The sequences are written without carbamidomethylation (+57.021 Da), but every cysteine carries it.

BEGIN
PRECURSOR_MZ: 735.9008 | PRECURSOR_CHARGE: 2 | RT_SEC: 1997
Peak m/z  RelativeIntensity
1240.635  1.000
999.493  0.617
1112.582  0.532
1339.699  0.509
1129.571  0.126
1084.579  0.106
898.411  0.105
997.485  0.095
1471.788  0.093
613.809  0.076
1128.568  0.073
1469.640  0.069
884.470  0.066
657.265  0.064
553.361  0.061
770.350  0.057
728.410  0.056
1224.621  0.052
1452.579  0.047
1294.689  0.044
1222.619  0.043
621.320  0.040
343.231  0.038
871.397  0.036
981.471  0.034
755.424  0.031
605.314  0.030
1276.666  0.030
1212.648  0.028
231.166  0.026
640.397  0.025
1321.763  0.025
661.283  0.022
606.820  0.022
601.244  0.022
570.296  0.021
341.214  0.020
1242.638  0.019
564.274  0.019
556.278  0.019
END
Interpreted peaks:
231.166  y2
1128.568  y10
343.231  b3
553.361  b5
640.397  b6
755.424  b7
884.470  b8
999.493  b9
1112.582  b10
1240.635  b11
1339.699  b12
341.214  y3-18
981.471  b9-18
1222.619  b11-18
1084.579  a10
657.265  int. PLSDED
Likeliest peptide: KITPLSDEDIQVL (confident)
Calculated monoisotopic mass: 1469.7977 Da
Mass error: -7.3 ppm
Cleavages seen: 9 of 12
Source protein: 26S proteasome regulatory subunit 7 homolog (PDIGIT_LOCUS4558, A0A9W4U9Z1)
Residues: 25-37
Taxon: Periconia digitata
Peptide ends: one end was not made by the enzyme

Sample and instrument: The biological source of the sample is Periconia digitata. The sample: strain: Y3 (CNCM I-4278); material: mycelium. Protein cleavage by trypsin. The data come from timsTOF Pro.